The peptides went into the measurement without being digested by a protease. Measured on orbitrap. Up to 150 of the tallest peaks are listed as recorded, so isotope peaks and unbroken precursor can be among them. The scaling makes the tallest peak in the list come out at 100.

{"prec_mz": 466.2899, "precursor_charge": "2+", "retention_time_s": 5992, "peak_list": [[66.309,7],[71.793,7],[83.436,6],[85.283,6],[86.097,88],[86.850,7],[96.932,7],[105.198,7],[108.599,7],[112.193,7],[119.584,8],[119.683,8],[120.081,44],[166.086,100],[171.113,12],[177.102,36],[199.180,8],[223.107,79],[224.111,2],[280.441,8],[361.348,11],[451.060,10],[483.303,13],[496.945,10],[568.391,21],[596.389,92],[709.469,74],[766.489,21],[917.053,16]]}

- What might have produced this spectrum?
  1) GRVVALLGF | 99%

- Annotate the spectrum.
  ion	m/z
immonium L/I	86.097
immonium F	120.081
y_1+	166.086
internal-VA	171.113
y_2+	223.107
y_2+ M+1	224.111
b_5+	483.303
a_6+	568.391
b_6+	596.389
b_7+	709.469
b_8+	766.489